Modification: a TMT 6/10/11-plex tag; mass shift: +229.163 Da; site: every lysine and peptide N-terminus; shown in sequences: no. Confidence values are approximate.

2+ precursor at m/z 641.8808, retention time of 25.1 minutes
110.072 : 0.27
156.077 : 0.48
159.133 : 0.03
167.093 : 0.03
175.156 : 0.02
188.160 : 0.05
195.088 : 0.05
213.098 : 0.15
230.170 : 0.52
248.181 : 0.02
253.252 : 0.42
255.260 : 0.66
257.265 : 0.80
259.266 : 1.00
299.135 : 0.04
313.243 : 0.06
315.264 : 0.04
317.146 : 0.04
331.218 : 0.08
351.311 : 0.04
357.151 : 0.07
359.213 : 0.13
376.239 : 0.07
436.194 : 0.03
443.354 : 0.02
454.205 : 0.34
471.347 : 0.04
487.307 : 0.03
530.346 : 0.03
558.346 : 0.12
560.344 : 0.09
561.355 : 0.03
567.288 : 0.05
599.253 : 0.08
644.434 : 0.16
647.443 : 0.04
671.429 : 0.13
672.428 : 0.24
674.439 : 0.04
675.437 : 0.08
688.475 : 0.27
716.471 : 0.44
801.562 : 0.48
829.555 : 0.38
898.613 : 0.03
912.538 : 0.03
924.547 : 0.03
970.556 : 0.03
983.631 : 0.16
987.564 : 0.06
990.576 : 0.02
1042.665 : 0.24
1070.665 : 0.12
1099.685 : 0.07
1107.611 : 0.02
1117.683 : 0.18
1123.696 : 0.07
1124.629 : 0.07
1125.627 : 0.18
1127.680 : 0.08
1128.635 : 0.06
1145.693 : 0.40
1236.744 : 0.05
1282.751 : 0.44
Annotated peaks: 110.072 immonium H | 156.077 y1 | 195.088 y2-H2O | 213.098 y2 | 230.170 whole tag | 299.135 int PGSG | 331.218 a1 | 357.151 y4 | 359.213 b1 | 436.194 y5-H2O | 454.205 y5 | 567.288 y6 | 688.475 a2 | 716.471 b2 | 801.562 a3 | 829.555 b3 | 924.547 y7 | 983.631 b5 | 1042.665 a6 | 1070.665 b6 | 1099.685 a7 | 1127.680 b7 | 1282.751 parent
Peptide candidates:
1) EKLPGSGH (prob. 99%)
Mods: only the fixed ones
Elemental formula: C51[13C]8H97N13[15N]2O16
Theoretical neutral mass: 1281.7447 Da
Cleavages seen: 7 of 7
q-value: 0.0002
Protein match: Dehydrin (KIW84_011009, A0A9D4YMF5)
Protein positions: 317-324
Organism: Pisum sativum
Order not fixed by the main ion series: none

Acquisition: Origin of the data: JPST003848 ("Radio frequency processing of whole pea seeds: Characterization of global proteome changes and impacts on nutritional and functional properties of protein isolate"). The sample comes from Lathyrus oleraceus subsp. oleraceus. Recorded for this sample: material: seed protein isolate. Protease: trypsin. Which instrument? Q Exactive.